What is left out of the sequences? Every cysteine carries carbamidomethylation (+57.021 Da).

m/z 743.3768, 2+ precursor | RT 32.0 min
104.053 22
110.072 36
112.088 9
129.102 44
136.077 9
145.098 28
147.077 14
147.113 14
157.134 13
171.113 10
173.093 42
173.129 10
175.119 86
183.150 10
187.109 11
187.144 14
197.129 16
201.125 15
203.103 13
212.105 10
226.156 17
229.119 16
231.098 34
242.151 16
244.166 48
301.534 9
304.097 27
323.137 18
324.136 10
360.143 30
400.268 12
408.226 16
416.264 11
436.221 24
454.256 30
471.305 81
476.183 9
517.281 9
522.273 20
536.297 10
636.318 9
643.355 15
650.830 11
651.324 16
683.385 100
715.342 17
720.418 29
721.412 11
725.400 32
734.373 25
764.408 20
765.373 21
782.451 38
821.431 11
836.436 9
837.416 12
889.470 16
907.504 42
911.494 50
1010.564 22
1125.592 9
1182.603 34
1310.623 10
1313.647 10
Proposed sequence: TAMGDVEVPDAPKR
Estimated probability: 0.99
Elemental formula: C62H104N18O22S; Calculated monoisotopic mass: 1484.7293 Da; Intensity explained: 42%; Protein: Iron-siderophore ABC transporter substrate-binding protein (OGH68_16215, A0ABY6I7G3); Residues: 48-61; Neutral mass: 1484.739 Da; Stretches of unproven order: T1-A2, P9-D10, P12-K13
Peak assignments: [(175.12, "y1"), (400.27, "y3"), (471.31, "y4"), (683.39, "y6"), (782.45, "y7"), (911.49, "y8"), (1010.56, "y9"), (1125.59, "y10"), (1182.60, "y11"), (1313.65, "y12"), (173.09, "b2"), (476.18, "b5"), (145.10, "a2"), (734.37, "p-H2O^2"), (304.10, "MGD internal"), (104.05, "Imm-M"), (112.09, "Imm-R-NH3")]

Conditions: This one is from Streptomyces peucetius subsp. caesius. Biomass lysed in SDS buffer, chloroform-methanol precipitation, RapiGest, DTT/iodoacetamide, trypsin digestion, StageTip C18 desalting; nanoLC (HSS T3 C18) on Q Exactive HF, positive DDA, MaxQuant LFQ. Proteins were digested with trypsin. The instrument was Q Exactive HF, and the fragmentation method was HCD.